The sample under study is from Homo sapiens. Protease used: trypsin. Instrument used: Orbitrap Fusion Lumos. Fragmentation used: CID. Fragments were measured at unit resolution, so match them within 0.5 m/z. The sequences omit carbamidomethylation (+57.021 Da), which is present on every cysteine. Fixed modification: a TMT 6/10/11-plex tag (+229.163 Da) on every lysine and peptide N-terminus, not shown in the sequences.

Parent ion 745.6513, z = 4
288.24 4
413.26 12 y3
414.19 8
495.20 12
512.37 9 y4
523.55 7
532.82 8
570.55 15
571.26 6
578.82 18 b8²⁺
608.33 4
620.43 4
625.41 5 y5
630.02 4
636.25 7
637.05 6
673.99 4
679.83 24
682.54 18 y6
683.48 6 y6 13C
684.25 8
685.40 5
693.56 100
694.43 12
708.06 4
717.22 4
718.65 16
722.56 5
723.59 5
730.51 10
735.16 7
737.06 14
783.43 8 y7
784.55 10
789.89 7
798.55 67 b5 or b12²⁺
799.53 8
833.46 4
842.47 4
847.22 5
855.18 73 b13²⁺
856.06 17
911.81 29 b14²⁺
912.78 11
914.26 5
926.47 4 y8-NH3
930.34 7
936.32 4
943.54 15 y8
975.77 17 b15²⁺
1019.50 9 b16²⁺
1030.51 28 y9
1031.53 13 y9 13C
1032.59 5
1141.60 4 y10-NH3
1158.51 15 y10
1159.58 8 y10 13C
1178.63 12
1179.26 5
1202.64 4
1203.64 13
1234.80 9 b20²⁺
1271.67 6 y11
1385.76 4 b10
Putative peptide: RLEGIENDTQPILLQSCTGLVTHR
Probability: 99%
Alternative assignments: none close
Molecular formula: C124[13C]4H216N37[15N]O41S; Theoretical neutral mass: 2978.5810 Da; Bond coverage: 11 of 23; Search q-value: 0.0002; Protein match: Supervillin (SVIL, O95425); Protein positions: 10-33; Taxon: Homo sapiens; Measured neutral mass: 2978.576 Da; Residues the ladder does not order: R1-D8, T9-Q10, P11-L13, T22-R24